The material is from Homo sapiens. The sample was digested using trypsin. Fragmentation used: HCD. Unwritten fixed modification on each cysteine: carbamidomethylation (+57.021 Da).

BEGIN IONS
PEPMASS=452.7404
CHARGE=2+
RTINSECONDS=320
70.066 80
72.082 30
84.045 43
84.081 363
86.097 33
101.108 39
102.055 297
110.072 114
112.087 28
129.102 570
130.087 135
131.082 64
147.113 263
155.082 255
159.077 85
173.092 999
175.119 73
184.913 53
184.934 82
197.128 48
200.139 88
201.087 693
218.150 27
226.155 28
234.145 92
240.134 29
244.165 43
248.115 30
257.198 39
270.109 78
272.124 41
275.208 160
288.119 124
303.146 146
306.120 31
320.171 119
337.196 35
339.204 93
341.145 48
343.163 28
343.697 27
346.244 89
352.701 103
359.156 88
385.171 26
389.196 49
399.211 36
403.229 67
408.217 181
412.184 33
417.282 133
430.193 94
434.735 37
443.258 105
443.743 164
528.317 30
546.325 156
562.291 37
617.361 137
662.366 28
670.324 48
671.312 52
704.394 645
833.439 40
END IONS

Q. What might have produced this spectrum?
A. AESAEAAKK
Probability: 0.99

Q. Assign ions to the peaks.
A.
| m/z | ion |
|---|---|
| 147.113 | y1 |
| 275.208 | y2 |
| 346.244 | y3 |
| 417.282 | y4 |
| 546.325 | y5 |
| 617.361 | y6 |
| 704.394 | y7 |
| 352.701 | y7^2 |
| 833.439 | y8 |
| 201.087 | b2 |
| 288.119 | b3 |
| 359.156 | b4 |
| 129.102 | y1-H2O |
| 130.087 | y1-NH3 |
| 257.198 | y2-H2O |
| 528.317 | y5-H2O |
| 343.697 | y7-H2O^2 |
| 408.217 | y8-H2O^2 |
| 270.109 | b3-H2O |
| 341.145 | b4-H2O |
| 173.092 | a2 |
| 131.082 | SA-CO internal |
| 159.077 | SA internal |
| 200.139 | AK internal |
| 272.124 | AEA internal |
| 343.163 | AEAA internal |
| 84.045 | imm E-H2O |
| 84.081 | imm K-NH3 |
| 101.108 | imm K |
| 102.055 | imm E |

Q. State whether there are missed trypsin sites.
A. 1 missed: after K8.

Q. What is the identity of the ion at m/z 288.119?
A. It is b3 at m/z 288.119: the first 3 residues (AES), charge 1+.

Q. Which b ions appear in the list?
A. b2, b3 and b4.